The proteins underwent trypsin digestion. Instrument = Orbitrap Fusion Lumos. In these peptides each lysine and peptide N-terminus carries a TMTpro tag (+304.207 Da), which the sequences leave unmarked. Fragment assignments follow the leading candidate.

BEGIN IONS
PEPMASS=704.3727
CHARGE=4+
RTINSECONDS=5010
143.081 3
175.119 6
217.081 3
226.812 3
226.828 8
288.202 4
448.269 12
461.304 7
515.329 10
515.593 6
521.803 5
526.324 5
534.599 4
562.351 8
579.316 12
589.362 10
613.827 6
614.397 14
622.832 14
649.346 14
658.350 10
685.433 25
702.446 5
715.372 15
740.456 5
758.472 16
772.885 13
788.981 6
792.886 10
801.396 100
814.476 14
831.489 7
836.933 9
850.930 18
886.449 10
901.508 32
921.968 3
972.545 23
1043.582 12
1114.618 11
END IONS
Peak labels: 175.119 (y1 +R), 288.202 (y2 +L), 515.329 (y4 +NL), 614.397 (y5 +V), 685.433 (y6 +A), 814.476 (y7 +E), 901.508 (y8 +S), 972.545 (y9 +A), 1043.582 (y10 +A), 1114.618 (y11 +A), 461.304 (b2 +GV), 562.351 (b3 +T), 758.472 (b5 +PV), 448.269 (b6^2+ +H), 521.803 (b7^2+ +F), 579.316 (b8^2+ +D), 622.832 (b9^2+ +S), 658.350 (b10^2+ +A), 715.372 (b11^2+ +N), 772.885 (b12^2+ +D), 801.396 (b13^2+ +G), 850.930 (b14^2+ +V), 886.449 (b15^2+ +A), 921.968 (b16^2+ +A), 740.456 (b5-18), 613.827 (b9-18^2+), 649.346 (b10-18^2+), 792.886 (b13-17^2+), 143.081 (internal AA), 217.081 (internal SE)
Leading candidate: GVTPVHFDSANDGVAAASEAVNLLR
Est. probability: 99%
PTMs: only the fixed ones
Elemental formula: C116[13C]7H197N33[15N]2O40
Calculated mass: 2813.4633 Da
Precursor error: -0.6 ppm
Explained intensity: 87%
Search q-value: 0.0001
Neutral mass: 2813.462 Da